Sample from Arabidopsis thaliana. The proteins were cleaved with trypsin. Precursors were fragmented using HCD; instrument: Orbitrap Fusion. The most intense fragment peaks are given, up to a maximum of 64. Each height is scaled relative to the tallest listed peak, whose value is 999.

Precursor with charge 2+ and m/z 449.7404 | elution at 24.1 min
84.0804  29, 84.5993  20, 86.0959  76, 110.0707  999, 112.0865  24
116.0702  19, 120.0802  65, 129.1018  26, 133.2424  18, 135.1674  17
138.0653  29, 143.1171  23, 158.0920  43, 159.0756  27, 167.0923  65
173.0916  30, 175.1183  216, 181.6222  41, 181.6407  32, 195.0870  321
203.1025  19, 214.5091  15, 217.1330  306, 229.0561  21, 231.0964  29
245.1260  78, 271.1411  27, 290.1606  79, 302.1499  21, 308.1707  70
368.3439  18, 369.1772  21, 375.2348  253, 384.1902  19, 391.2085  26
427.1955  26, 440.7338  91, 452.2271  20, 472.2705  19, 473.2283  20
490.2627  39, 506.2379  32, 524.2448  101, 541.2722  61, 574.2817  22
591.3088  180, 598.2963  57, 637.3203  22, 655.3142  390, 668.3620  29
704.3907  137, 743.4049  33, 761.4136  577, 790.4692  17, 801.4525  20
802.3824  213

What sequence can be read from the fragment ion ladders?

Precursor at m/z 449.7404 and 2+, hence neutral mass 897.466 Da.

y ladder as read from the C-terminus, with water plus a proton (19.018) as the base:
y1 175.1183: +156.1005 = R
y3 375.2348: +200.1165 = tentatively L/I + S, or T + V, order unknown
y4 490.2627: +115.0279 = D
y5 591.3088: +101.0461 = T
y6 704.3907: +113.0819 = L/I
y7 761.4136: +57.0229 = G
Delta mass, final y ion to intact peptide (MH+): 137.06 = H

b ladder as read from the N-terminus, with a proton (1.007) as the base:
b2 195.0870: +194.0797 = tentatively G + H, order unknown
b3 308.1707: +113.0837 = L/I
b5 524.2448: +216.0741 = tentatively C + L/I, or D + T, or E + S, order unknown
The gap from the last b ion to the whole peptide (MH+, less water) is 356.22, which corresponds to a gap, left open

Putting the steps together: HGLTD[200.1165 Da]R. This is not a full sequence. Mass does not tell L from I, so L stands for either.

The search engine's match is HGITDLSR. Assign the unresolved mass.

200.1165 = LS (calculated 200.116)
The peptide's calculated mass is 897.467 Da.

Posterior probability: 99%
Explained peaks:
m/z 86.0959: immonium L/I
m/z 110.0707: immonium H
m/z 112.0865: immonium R-NH3
m/z 158.0920: y1-NH3
m/z 167.0923: a2
m/z 175.1183: y1
m/z 195.0870: b2
m/z 245.1260: y2-NH3
m/z 290.1606: b3-H2O
m/z 308.1707: b3
m/z 375.2348: y3
m/z 391.2085: b4-H2O
m/z 440.7338: precursor-H2O^2
m/z 490.2627: y4
m/z 506.2379: b5-H2O
m/z 524.2448: b5
m/z 574.2817: y5-NH3
m/z 591.3088: y5
m/z 704.3907: y6
m/z 743.4049: y7-H2O
m/z 761.4136: y7